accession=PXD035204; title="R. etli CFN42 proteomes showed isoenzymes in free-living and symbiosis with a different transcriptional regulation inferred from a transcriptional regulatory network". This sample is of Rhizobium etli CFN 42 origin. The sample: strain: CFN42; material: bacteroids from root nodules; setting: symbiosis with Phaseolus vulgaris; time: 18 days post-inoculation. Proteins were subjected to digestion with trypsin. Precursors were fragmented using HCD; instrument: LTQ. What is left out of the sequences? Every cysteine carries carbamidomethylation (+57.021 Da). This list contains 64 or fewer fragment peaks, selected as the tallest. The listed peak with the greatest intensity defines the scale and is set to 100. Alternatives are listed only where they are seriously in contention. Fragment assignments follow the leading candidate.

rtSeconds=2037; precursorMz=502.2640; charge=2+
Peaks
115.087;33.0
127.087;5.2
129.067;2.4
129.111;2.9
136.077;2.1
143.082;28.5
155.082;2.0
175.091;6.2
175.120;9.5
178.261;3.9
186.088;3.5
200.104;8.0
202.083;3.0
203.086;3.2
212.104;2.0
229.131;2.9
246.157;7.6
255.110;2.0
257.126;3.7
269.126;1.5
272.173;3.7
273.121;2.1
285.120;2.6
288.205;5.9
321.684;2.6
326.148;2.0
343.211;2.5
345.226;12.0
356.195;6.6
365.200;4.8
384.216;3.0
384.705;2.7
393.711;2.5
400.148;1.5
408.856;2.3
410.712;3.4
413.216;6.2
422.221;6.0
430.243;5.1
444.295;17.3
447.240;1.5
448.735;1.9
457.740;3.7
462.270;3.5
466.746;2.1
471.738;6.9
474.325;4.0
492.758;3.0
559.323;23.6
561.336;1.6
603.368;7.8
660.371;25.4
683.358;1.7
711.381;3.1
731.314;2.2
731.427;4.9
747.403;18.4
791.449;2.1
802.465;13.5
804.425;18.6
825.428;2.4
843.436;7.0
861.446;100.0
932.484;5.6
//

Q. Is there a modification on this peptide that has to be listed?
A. None.

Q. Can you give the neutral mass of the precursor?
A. 1002.513 Da; that is (m/z − 1.00728) times 2.

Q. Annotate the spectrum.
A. y1 (175.120), y2 (246.157), y3 (345.226), y4 (444.295), y5 (559.323), y6 (660.371), y7 (747.403), y8 (804.425), y9 (861.446), y10 (932.484), y10^2 (466.746), b2 (143.082), b3 (200.104), b4 (257.126), y2-17 (229.131), y6-18^2 (321.684), y7-18^2 (365.200), y8-18^2 (393.711), y9-18 (843.436), y9-18^2 (422.221), y10-18^2 (457.740), b5-18 (326.148), a2 (115.087), internal AG (129.067), internal AGG (186.088), internal GGS (202.083), internal AGGS (273.121)

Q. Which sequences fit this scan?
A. AAGGSTDVVAR
Reliability: very high, 99%

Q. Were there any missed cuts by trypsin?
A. No missed cleavages.

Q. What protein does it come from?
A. Hypothetical conserved protein (RHE_CH03508, Q2K4H2), residues 45 to 55.